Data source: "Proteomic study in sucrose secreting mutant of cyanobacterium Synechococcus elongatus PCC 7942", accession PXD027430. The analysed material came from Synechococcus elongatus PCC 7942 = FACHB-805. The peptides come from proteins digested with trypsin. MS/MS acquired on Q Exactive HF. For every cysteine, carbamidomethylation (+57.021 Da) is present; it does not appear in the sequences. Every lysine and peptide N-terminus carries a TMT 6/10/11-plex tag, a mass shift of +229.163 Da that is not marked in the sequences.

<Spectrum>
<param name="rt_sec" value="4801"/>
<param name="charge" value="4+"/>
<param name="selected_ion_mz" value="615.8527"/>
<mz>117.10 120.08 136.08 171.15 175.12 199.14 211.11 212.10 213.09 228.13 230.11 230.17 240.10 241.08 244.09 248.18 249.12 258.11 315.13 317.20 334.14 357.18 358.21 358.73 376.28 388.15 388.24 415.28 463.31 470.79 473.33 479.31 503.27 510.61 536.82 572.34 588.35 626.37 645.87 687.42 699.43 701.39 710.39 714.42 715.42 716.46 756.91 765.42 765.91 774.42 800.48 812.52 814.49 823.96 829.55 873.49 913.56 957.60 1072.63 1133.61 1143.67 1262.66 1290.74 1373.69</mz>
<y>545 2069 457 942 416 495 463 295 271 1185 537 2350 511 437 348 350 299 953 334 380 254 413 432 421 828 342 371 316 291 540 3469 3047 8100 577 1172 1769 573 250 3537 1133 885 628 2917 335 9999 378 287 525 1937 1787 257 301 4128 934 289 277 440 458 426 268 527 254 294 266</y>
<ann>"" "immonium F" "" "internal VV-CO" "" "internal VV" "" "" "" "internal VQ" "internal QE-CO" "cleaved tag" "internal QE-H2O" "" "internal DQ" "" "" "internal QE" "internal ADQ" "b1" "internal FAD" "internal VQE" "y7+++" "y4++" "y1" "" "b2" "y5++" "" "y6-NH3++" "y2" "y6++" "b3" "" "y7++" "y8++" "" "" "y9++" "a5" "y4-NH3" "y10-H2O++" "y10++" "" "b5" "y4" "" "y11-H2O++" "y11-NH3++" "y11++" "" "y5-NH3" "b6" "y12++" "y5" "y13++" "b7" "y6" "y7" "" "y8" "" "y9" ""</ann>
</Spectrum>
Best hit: SADLVVVQEFADQISRPK (almost certain, 99%)
PTMs: only the fixed ones; Monoisotopic mass: 2459.3790 Da; Precursor error: +1.1 ppm; Share of listed intensity explained: 90%; Cleavages seen: 15 of 17; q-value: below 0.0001; From protein: Large ribosomal subunit protein uL4 (rplD, Q31L08); Residues: 118-135; Protein's organism: Synechococcus elongatus; Observed mass: 2459.382 Da; Order not fixed by the main ion series: L4-V5, S15-R16